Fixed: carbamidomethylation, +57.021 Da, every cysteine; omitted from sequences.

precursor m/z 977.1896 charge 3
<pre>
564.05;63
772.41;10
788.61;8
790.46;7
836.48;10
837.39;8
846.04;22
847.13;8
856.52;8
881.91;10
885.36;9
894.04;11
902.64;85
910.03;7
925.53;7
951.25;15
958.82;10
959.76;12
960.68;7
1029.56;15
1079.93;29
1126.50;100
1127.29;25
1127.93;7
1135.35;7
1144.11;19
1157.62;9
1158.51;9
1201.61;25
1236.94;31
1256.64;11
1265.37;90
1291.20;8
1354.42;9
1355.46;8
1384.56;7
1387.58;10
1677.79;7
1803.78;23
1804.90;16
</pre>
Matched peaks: 1029.56 [y(10)] | 1126.50 [y(11) +P] | 564.05 [y(11)++] | 1354.42 [y(13) +DI] | 1079.93 [y(20)++] | 1144.11 [y(21)++ +Q] | 1201.61 [y(22)++ +D] | 1236.94 [y(23)++ +A] | 1265.37 [y(24)++ +G] | 1387.58 [y(26)++ +ML] | 772.41 [b(8)] | 788.61 [b(15)++] | 846.04 [b(16)++ +D] | 1803.78 [b(17) +I] | 902.64 [b(17)++] | 951.25 [b(18)++ or b(10)-NH3] | 1256.64 [y(24)-NH3++ or y(24)-H2O++] | 1355.46 [y(13) 13C] | 1804.90 [b(17) 13C]
Putative IDs:
  GVMLGADQPVILHMLDIPPATESLNGLK (90%)
Chemical formula: C130H217N33O39S2
Monoisotopic mass: 2928.5453 Da
Precursor mass error: +0.6 ppm
Bond coverage: 10 of 27
Source protein: Malate dehydrogenase, cytoplasmic (Os10g0478200, Q7XDC8)
Organism: Oryza sativa

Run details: The sample was taken from Oryza sativa. The sample: material: undifferentiated cultured cells; extract: tryptic digest. The peptides result from digestion with trypsin. Mass spectrometer: LTQ Orbitrap. Expect fragment mass errors of up to 0.5 m/z.